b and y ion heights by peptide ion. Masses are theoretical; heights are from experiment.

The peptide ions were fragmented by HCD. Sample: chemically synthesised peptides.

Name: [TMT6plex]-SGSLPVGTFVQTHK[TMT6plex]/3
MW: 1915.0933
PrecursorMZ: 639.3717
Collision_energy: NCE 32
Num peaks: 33
257.1710 29 y2²⁺
307.6948 21 y3²⁺
317.2022 2 b1
371.7241 10 y4²⁺
374.2237 1 b2
376.2757 55 y1
421.2583 19 y5²⁺
461.2557 14 b3
494.7925 11 y6²⁺
513.3347 69 y2
545.3163 5 y7²⁺
573.8271 8 y8²⁺
574.3398 100 b4
614.3823 71 y3
671.3926 4 b5
671.8876 10 y10²⁺
728.4297 1 y11²⁺
742.4409 60 y4
770.4610 31 b6
770.9197 3 b13²⁺
800.4564 1 y13²⁺
827.4824 26 b7
841.5093 26 y5
928.5301 39 b8
988.5778 8 y6
1075.5985 25 b9
1089.6254 3 y7
1146.6469 9 y8
1174.6670 14 b10
1245.7153 1 y9
1302.7255 5 b11
1342.7681 3 y10
1403.7732 3 b12

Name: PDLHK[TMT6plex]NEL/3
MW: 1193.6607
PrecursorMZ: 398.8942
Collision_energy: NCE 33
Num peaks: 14
132.1019 54 y1
213.0870 100 b2
232.1186 96 b4²⁺
326.1711 20 b3
375.1874 6 y3
410.7476 83 b5²⁺
435.2558 75 y5²⁺
463.2299 24 b4
467.7690 65 b6²⁺
491.7978 18 y6²⁺
532.2903 30 b7²⁺
549.3113 53 y7²⁺
732.4453 61 y4
869.5042 11 y5

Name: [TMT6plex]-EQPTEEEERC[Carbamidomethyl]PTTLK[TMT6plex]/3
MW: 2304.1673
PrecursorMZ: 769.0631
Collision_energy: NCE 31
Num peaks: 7
487.2714 33 b2
617.3448 100 y8²⁺
679.3253 33 b9²⁺
746.3874 33 y10²⁺
788.5079 33 y5
909.9589 67 y13²⁺
1072.4996 33 b7

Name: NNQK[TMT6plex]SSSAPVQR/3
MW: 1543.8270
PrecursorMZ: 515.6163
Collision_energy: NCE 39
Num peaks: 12
175.1190 100 y1
229.0931 13 b2
250.1530 14 y4²⁺
303.1775 12 y2
402.2459 10 y3
499.2987 64 y4
570.3358 23 y5
594.8485 23 y9²⁺
657.3679 43 y6
658.8778 8 y10²⁺
744.3999 23 y7
831.4319 32 y8

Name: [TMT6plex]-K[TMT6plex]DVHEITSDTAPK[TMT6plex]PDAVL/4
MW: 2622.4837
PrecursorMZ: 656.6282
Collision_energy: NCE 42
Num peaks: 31
132.1019 5 y1
231.1703 9 y2
294.2177 2 b1²⁺
313.5323 7 b4³⁺
351.7312 40 b2²⁺
356.5465 15 b5³⁺
394.2412 5 b6³⁺
401.2654 18 b3²⁺
427.9238 3 b7³⁺
456.9344 1 b8³⁺
469.7948 57 b4²⁺
495.2767 4 b9³⁺
514.2871 5 y5
520.3211 25 y8²⁺
534.3161 100 b5²⁺
587.4281 4 b1
590.8582 27 b6²⁺
641.3820 9 b7²⁺
684.8980 3 b8²⁺
702.4550 16 b2
704.0753 2 b13³⁺
742.4115 18 b9²⁺
774.7685 1 b15³⁺
778.9403 1 y13²⁺
792.9353 3 b10²⁺
801.5234 5 b3
828.4539 2 b11²⁺
871.5450 2 y6
938.5824 3 b4
968.5978 7 y7
1067.6250 2 b5

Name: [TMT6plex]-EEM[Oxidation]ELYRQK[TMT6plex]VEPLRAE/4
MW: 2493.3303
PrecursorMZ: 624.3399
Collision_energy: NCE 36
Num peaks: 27
148.0604 13 y1
219.0975 13 y2
293.1714 4 y5²⁺
359.2128 11 b1
375.1987 2 y3
485.6262 2 y10³⁺
488.2554 20 b2
539.9807 13 y11³⁺
561.3043 6 b9³⁺
577.6754 100 y12³⁺
585.3355 65 y5
585.8558 22 y8²⁺
594.3271 16 b10³⁺
598.7946 6 b7²⁺
620.6895 16 y13³⁺
635.2908 8 b3
637.3413 51 b11³⁺
649.8851 42 y9²⁺
669.6922 10 b12³⁺
707.3869 13 b13³⁺
712.7155 4 y15³⁺
714.3781 10 y6
727.9357 2 y10²⁺
759.4206 84 b14³⁺
764.3334 29 b4
809.4673 4 y11²⁺
877.4175 8 b5

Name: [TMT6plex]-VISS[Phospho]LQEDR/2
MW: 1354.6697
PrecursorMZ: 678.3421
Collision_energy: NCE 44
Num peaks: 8
175.1190 100 y1
290.1459 38 y2
329.2386 77 b1
419.1885 7 y3
442.3227 41 b2
529.3547 8 b3
547.2471 4 y4
660.3311 6 y5

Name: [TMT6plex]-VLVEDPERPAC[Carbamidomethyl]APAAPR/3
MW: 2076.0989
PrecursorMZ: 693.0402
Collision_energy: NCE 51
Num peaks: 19
175.1190 47 y1
256.1530 8 y5²⁺
272.1717 28 y2
329.2386 100 b1
343.2088 9 y3
414.2459 6 y4
442.3227 79 b2
511.2987 21 y5
533.7823 2 y10²⁺
541.3911 31 b3
582.3358 12 y6
584.3322 2 b8²⁺
646.8300 4 y12²⁺
670.4337 15 b4
742.3665 12 y7
785.4606 34 b5
813.4036 10 y8
910.4564 34 y9
1011.5560 1 b7

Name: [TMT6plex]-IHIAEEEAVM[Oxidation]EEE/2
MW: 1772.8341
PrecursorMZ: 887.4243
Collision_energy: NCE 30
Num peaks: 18
148.0604 9 y1
343.2543 7 b1
461.7634 11 b6²⁺
480.3132 13 b2
526.2847 46 b7²⁺
553.1810 15 y4
561.8033 100 b8²⁺
593.3973 13 b3
611.3375 18 b9²⁺
652.2495 2 y5
664.4344 14 b4
684.8552 14 b10²⁺
749.3765 8 b11²⁺
793.4769 11 b5
922.5195 12 b6
1051.5621 19 b7
1122.5992 30 b8
1221.6677 20 b9

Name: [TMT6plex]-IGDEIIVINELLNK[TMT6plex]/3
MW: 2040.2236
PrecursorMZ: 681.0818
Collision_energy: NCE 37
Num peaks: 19
343.2543 2 b1
376.2757 27 y1
490.3187 84 y2
515.3027 11 b3
586.3660 5 y8²⁺
603.4027 70 y3
644.3453 34 b4
699.4501 2 y10²⁺
716.4868 27 y4
757.4293 93 b5
845.5294 11 y5
870.5134 100 b6
959.5723 19 y6
969.5818 71 b7
1072.6564 7 y7
1082.6659 13 b8
1171.7247 2 y8
1196.7089 3 b9
1325.7513 5 b10

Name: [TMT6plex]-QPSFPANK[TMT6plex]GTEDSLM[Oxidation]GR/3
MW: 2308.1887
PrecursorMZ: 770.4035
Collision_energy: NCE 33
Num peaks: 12
175.1190 7 y1
358.2288 100 b1
579.2919 20 y5
664.8900 13 b8²⁺
689.3820 13 b4
693.4007 7 b9²⁺
808.4459 7 b11²⁺
810.9143 13 y13²⁺
865.9594 53 b12²⁺
909.4753 7 b13²⁺
966.0174 7 b14²⁺
976.4909 60 y16²⁺

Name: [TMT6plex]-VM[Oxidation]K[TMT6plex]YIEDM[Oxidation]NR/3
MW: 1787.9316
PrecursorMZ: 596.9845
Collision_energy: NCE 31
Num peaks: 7
175.1190 29 y1
329.2386 14 b1
436.1973 57 y3
498.8013 14 b4²⁺
555.3433 29 b5²⁺
619.8646 29 b6²⁺
677.3781 100 b7²⁺

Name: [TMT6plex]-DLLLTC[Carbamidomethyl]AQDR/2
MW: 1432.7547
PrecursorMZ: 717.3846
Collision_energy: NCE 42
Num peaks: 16
175.1190 86 y1
290.1459 7 y2
345.1971 100 b1
418.2045 5 y3
458.2812 69 b2
489.2416 10 y4
571.3653 86 b3
649.2722 7 y5
684.4493 39 b4
750.3199 13 y6
785.4970 13 b5
863.4040 14 y7
945.5276 5 b6
976.4880 10 y8
1016.5648 2 b7
1089.5721 25 y9